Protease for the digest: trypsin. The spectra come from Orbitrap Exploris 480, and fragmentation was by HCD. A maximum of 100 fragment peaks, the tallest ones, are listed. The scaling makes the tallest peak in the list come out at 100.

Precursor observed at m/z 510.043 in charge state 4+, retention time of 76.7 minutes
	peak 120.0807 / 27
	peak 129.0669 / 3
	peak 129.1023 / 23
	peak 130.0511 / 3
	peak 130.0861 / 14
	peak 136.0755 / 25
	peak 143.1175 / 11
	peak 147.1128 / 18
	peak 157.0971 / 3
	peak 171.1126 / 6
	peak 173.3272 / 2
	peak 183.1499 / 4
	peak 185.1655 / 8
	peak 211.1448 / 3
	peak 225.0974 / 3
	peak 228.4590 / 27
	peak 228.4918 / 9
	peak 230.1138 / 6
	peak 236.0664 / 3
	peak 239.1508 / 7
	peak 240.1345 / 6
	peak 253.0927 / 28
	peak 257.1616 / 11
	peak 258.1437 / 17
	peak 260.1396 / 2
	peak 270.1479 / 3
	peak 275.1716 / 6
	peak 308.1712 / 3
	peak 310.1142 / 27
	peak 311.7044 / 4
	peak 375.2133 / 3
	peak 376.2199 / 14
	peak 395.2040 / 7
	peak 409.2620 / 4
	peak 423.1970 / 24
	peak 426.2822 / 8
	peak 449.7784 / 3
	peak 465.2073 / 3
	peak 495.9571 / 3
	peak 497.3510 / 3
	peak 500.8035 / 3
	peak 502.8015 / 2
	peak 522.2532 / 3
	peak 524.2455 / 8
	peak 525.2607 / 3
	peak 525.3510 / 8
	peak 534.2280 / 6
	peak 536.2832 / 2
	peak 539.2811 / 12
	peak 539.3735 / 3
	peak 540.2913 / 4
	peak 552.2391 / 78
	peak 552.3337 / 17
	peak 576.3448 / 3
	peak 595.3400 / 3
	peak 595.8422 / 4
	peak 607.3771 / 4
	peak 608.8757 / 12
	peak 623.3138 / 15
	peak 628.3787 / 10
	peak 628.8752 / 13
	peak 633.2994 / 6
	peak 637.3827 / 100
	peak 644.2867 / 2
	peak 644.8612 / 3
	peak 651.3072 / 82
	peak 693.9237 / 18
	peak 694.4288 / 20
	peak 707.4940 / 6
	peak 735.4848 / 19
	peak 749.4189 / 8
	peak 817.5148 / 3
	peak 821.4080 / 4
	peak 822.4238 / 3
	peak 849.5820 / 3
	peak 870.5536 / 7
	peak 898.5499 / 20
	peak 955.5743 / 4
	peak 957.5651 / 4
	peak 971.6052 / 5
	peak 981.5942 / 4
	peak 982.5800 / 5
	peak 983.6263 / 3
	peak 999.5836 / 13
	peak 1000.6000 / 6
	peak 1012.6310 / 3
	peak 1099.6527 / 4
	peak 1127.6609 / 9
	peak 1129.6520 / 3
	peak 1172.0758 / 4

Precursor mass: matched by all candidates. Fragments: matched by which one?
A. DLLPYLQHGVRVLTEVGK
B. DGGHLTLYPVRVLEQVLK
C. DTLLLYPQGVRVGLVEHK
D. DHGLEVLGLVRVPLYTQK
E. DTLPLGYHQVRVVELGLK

D
In terms of matched b and y ions, the counts are 3 for A, 1 for B, 1 for C, 20 for D and 2 for E.

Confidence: very strong
Ion assignments: 129.1023 is y1-H2O, 130.0861 is y1-NH3, 136.0755 is imm(Y), 143.1175 is int GL-CO, 147.1128 is y1, 171.1126 is int GL, 183.1499 is int PL-CO, 211.1448 is int PL, 225.0974 is a2, 230.1138 is int TQ, 253.0927 is b2, 257.1616 is y2-H2O, 258.1437 is y2-NH3, 270.1479 is y4++, 275.1716 is y2, 308.1712 is int HGL, 310.1142 is b3, 375.2133 is y6++, 376.2199 is y3, 395.2040 is a4, 423.1970 is b4, 426.2822 is int GLVR, 502.8015 is y8++, 522.2532 is y4-NH3, 524.2455 is a5, 534.2280 is b5-H2O, 539.2811 is y4, 552.2391 is b5, 552.3337 is y9++, 595.3400 is b11++, 595.8422 is b11++ isotope, 608.8757 is y10++, 623.3138 is a6, 628.3787 is y11-H2O++, 628.8752 is y11-NH3++, 633.2994 is b6-H2O, 637.3827 is y11++, 644.8612 is b12++, 651.3072 is b6, 693.9237 is y12++, 694.4288 is y12++ isotope, 749.4189 is y6, 821.4080 is b8